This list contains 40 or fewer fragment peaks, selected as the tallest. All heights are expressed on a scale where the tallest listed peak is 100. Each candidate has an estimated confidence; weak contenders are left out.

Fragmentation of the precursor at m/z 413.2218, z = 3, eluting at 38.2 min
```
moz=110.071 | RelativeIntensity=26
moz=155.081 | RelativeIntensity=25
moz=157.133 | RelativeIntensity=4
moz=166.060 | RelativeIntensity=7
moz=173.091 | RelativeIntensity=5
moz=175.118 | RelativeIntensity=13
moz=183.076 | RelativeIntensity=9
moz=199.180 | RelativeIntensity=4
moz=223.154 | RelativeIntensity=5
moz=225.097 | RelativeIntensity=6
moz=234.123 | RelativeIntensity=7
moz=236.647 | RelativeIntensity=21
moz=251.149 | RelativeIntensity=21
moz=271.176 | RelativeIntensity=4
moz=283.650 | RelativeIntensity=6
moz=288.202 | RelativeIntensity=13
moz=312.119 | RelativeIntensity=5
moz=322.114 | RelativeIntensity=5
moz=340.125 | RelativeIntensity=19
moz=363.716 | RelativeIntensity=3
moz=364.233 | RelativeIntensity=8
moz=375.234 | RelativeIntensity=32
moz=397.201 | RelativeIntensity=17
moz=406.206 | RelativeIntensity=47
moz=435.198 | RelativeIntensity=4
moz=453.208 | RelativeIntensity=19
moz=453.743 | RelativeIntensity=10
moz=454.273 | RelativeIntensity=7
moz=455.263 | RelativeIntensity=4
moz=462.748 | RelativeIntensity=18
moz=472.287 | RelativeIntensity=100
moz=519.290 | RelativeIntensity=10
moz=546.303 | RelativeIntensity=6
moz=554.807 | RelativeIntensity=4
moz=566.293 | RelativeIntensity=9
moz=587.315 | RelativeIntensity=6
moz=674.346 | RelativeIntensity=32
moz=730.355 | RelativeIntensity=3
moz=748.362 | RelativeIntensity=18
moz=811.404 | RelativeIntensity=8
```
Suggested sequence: EALLHSDPSLR (99%)
Modifications: none
Precursor error: -2.2 ppm
Matched intensity: 86%
Measured neutral mass: 1236.644 Da
Residues whose order the peaks leave open: none
Fragment assignments: y4 = 472.287 | y7^2 = 406.206 | y3 = 375.234 | y6 = 674.346 | immonium H = 110.071 | int(LH) = 251.149 | y4^2 = 236.647 | int(HSD) = 340.125 | int(LHSD) = 453.208 | b7-H2O = 748.362 | y8^2 = 462.748 | y7-H2O^2 = 397.201 | y2 = 288.202 | y1 = 175.118 | y9^2 = 519.290 | y8-H2O^2 = 453.743 | b2-H2O = 183.076 | y7 = 811.404 | int(LLH) = 364.233 | y4-H2O = 454.273 | y5 = 587.315 | int(HS) = 225.097 | b5-H2O = 546.303 | a2 = 173.091 | int(LH-CO) = 223.154 | int(HSD-H2O) = 322.114 | y10^2 = 554.807 | y2-NH3 = 271.176 | y4-NH3 = 455.263

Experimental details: The study's record names Yarrowia lipolytica and Rhodotorula toruloides. Sample details: strain: IFO0880; material: cells; method: label-free data-dependent acquisition, Orbitrap Fusion Lumos. The sample was digested using trypsin. For these spectra the fragmentation method was HCD.